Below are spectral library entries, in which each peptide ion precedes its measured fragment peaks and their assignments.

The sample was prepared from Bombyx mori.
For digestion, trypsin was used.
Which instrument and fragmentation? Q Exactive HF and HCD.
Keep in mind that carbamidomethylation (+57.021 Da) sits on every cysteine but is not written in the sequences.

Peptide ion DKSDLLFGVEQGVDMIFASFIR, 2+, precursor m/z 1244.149
120.0812 100 immonium F
126.0555 23
129.1027 78
136.0762 77
138.0554 60
138.2962 26
143.1184 26
147.1133 25
159.0922 37
160.0763 23
168.0662 19
169.0977 17
175.1196 71 y1
183.1498 18
185.1656 17
186.0761 17
201.1244 20 DL-CO internal
204.0876 44
213.1608 17
226.1196 24 b2-H2O
228.1351 16
229.1190 20 DL internal
244.1297 22 b2
272.1606 31
316.1508 29 SDL internal
371.2304 42
416.2263 17
446.1894 30 b4
484.3147 27
522.3060 17 y4
531.2838 17 a5
534.2738 32
559.2750 37 b5
593.3449 17 y5
644.3658 23 a6
672.3602 35 b6
734.3902 37
740.4131 30 y6
819.4331 26 b7
847.4762 30
853.5062 17 y7
975.5226 23 b9
984.5403 45 y8
1099.5675 28 y9
1176.6442 16
1191.5745 23
1235.6384 32 prec-NH3++
1246.1228 30
1255.6569 49 y11
1307.6808 21
1383.7168 35 y12
1388.7310 22
1436.7164 24
1464.7952 22
1512.7574 72 y13
1565.7618 25
1611.8335 25 y14
1636.7971 16
1668.8489 93 y15
1693.8209 56
1815.9174 70 y16
1821.8755 19
1892.9196 28
1929.0016 24 y17
Match probability: 99%

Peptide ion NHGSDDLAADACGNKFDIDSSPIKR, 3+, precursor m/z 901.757
120.0811 8 immonium F
126.0552 19
129.1025 54
133.0433 9 immonium C(cam)
136.0760 18
138.0552 21
144.0659 7
147.1131 7
168.0659 7
175.1193 45 y1
179.0932 7
186.0768 10
199.1811 9
204.0874 24
207.0883 8
224.1149 16 a2
226.1192 10
235.0833 59 b2-NH3
252.1098 100 b2
283.1411 6
292.1052 7 b3-NH3
309.1320 11 b3
513.3519 12 y4
600.3841 6 y5
609.1926 6 b6-NH3
626.2173 9 b6
653.3653 6 y11++
687.4170 43 y6
722.2776 6 b7-NH3
739.3022 13 b7
793.3152 7 b8-NH3
800.4362 9
802.4439 25 y7
810.3354 10 b8
854.4316 20 y15++
863.7405 13 y24+++
876.4055 7
881.3736 7 b9
882.3992 10
884.4000 15
890.0762 16
890.4092 32
893.4359 5
895.7507 10 prec-H2O+++
896.0809 48 prec-NH3+++
911.9439 6 y16++
915.5282 30 y8
947.4639 10 y17++
979.3766 5 b10-NH3
982.9835 11 y18++
996.4031 12 b10
1030.5566 41 y9
1039.5289 13 y19++
1067.4335 7 b11
1097.0413 10 y20++
1154.5529 7 y21++
1177.6252 50 y10
1198.0663 12 y22++
1218.0699 13 y23-NH3++
1226.5782 54 y23++
1305.7218 10 y11
1404.6440 6
1476.7855 11 y13
1636.8118 5 y14
Match probability: 99%

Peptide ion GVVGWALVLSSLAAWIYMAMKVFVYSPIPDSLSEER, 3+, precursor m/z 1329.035
129.1024 18 a2
157.0974 9 b2
159.0919 23 immonium W
175.1192 15 y1
211.1444 8 PI internal
244.1084 11 GW internal
256.1665 10 b3
298.1560 9
304.1620 9 y2
313.1880 12 b4
315.1460 18 GWA internal
400.1987 13
414.2149 12 VGWA internal
428.2297 10 GWAL internal
468.2614 12
471.2346 14
471.2728 23 a5
499.2669 20 b5
527.2989 18
542.3095 15 a6
570.3043 35 b6
581.3472 8
584.3183 13
626.3666 11
655.3937 16 a7
683.3885 53 b7
720.3526 40 y6
754.4639 9 a8
782.4569 54 b8
796.4740 13
895.5416 45 b9
932.4324 50 y8
982.5753 20 b10
1051.5981 8 b11-H2O
1142.5715 70 y10
1164.6853 16 b12-H2O
1181.5811 10 y20++
1229.6021 58 y11
1253.7302 15 b13
1277.6749 24
1297.7125 13
1331.1627 14 y22++
1366.6831 23 y23++
1392.6647 62 y12
1402.2029 29 y24++
1402.7012 57 y24++ 13C
1422.7606 10
1458.7422 16 y25++
1459.2424 37 y25++ 13C
1491.7346 28 y13
1502.2579 29 y26++
1545.7726 46 y27++
1546.2738 100 y27++ 13C
1602.3174 49 y28++
1638.8043 46 y14
1651.8586 26 y29++
1708.4066 22
1737.8726 27 y15
1743.9185 21 y31++
1865.9673 23 y16
1997.0157 13 y17
2068.0437 10 y18
2200.0786 8
2362.1472 10 y20
Match probability: 99%

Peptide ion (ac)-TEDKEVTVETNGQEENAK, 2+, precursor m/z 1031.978
126.0551 55
127.0391 18
129.1024 34 y1-H2O
136.0756 4
138.0551 93
144.0656 33 b1
145.0497 17
147.1128 7 y1
163.0603 24
168.0657 33
171.0765 4
175.1191 8
186.0763 53
204.0871 100
218.1505 4 y2
226.1189 5
244.1295 8
255.0974 5 b2-H2O
332.1935 5 y3
355.1612 4
366.1402 11
369.1422 4
461.2367 4 y4
590.2795 6 y5
627.2620 10 b5-H2O
645.2733 18 b5
672.3675 7
744.3426 11 b6
775.3596 9 y7
829.4252 4
877.9257 5
889.4085 4 y8
890.3927 5
924.4426 4
951.4605 7
951.6958 5
979.4343 5
983.4852 9
990.4510 9 y9
991.4424 7
1005.4634 5
1005.7134 7
1005.9621 8
1022.9797 5 prec-H2O++
1023.4713 10 prec-NH3++
1033.9467 4
1066.5043 4
1119.4924 14 y10
1211.6876 9
1212.6632 5
1218.5668 10 y11
1241.5785 4
1269.5885 17
1308.9548 4
1309.2739 13
1309.6036 8
1309.9338 6
1319.6095 18 y12
1344.1298 6
1358.5774 4
1418.6790 9 y13
1419.6731 9 y13 13C
1445.6666 10
1547.7203 6 y14
Match probability: 99%